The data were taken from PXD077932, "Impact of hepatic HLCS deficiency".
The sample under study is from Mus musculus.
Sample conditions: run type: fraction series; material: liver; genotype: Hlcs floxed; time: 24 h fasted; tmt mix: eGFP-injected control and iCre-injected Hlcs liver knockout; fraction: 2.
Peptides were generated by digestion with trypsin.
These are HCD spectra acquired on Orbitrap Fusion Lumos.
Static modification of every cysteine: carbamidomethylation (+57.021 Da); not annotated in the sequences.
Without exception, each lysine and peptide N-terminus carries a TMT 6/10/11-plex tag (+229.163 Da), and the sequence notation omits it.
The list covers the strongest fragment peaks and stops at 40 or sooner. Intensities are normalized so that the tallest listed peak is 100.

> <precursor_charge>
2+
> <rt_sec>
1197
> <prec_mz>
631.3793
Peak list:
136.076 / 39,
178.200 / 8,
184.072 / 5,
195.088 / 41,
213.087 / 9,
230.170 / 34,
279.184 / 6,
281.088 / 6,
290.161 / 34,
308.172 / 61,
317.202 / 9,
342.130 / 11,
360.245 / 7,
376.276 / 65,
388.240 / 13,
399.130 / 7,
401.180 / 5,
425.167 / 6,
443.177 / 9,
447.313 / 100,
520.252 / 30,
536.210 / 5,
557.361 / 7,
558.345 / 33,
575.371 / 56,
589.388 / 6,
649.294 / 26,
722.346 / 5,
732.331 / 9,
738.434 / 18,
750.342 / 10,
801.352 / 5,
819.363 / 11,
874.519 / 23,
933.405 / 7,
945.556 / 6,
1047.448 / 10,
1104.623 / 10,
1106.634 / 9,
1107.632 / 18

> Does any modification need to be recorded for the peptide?
None.

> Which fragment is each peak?
  376.276 y1
  589.388 y4
  874.519 y7
  945.556 y8
  317.202 b1
  388.240 b2
  360.245 a2
  230.170 cleaved tag

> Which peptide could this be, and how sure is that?
SAPSTGGVK
Assignment confidence: confident
Competing matches: -